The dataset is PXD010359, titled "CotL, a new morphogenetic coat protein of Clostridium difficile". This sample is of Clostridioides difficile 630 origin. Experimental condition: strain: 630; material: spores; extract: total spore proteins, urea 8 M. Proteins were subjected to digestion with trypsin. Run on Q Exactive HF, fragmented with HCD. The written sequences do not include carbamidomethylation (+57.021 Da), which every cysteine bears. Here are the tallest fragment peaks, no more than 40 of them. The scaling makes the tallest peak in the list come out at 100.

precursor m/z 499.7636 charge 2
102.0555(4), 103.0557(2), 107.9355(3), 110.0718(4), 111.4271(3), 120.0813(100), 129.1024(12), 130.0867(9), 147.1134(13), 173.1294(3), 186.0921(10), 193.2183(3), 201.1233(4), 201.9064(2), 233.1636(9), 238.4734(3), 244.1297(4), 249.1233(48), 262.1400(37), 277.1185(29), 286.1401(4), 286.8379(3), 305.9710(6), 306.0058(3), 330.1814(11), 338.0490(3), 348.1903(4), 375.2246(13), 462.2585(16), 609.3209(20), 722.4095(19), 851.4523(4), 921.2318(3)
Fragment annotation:
- immonium E, 102.0555
- immonium F, 120.0813
- y1-H2O, 129.1024
- y1-NH3, 130.0867
- y1, 147.1134
- int SI-CO, 173.1294
- int SI, 201.1233
- y2-H2O, 244.1297
- a2, 249.1233
- y2, 262.1400
- b2, 277.1185
- int IFS-H2O, 330.1814
- int IFS, 348.1903
- y3, 375.2246
- y4, 462.2585
- y5, 609.3209
- y6, 722.4095
- y7, 851.4523
Best match: FEIFSIDK
Estimated confidence: 0.99
Calculated monoisotopic mass: 997.5120 Da | Matched intensity: 86% | Bond coverage: 7 of 7 | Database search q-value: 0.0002 | Protein: Pyridoxamine 5'-phosphate oxidase family protein (CD630_02790, Q18D22) | Taxon: Clostridioides difficile | Order not fixed by the main ion series: none